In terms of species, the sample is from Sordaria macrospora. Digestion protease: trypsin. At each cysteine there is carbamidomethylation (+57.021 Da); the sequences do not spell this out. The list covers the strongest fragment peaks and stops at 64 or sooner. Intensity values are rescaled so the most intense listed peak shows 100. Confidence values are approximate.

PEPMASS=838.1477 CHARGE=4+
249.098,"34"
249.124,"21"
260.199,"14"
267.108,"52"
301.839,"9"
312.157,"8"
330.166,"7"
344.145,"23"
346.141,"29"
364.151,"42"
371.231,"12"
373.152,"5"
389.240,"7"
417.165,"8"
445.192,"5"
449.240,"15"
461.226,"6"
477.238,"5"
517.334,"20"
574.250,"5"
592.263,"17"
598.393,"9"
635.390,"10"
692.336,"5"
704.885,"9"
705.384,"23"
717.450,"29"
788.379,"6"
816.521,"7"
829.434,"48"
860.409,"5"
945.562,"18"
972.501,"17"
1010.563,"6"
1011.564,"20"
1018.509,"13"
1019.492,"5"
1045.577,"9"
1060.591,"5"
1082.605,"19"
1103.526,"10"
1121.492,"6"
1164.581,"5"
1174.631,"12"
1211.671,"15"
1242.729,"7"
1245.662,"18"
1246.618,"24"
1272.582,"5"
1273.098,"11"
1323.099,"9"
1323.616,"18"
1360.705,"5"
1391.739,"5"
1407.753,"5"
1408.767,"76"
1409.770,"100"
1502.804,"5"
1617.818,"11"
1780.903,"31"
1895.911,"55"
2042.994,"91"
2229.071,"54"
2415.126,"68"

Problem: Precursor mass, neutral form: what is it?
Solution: Applying (m/z − 1.00728) × 4 yields 3348.562 Da.

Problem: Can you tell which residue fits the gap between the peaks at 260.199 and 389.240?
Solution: The match is glutamate (E): gap 129.041, residue mass 129.043.

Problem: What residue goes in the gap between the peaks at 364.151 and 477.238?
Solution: The gap equals 113.087 and corresponds to leucine or isoleucine (L/I), which has a residue mass of 113.084.

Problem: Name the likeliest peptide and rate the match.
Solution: FTDIDLTEGEWFDYDEKANDEVSIKELK (confident, 99%)

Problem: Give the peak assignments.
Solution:
y2 260.199
y3 389.240
y4 517.334
y6 717.450
y7 816.521
y8 945.562
y9 1060.591
y10 1174.631
y11 1245.662
y13 1502.804
y14 1617.818
y15 1780.903
y16 1895.911
y17 2042.994
y18 2229.071
y20 2415.126
y21++ 1272.582
y22++ 1323.099
b2 249.124
b3 364.151
b4 477.238
b5 592.263
b10 1121.492
y3-H2O 371.231
b3-H2O 346.141
b5-H2O 574.250
b7-H2O 788.379
a4 449.240
int(TDI-H2O) 312.157
int(TDI) 330.166
int(DID) 344.145
int(GEW) 373.152
int(TEGE) 417.165
int(TDID) 445.192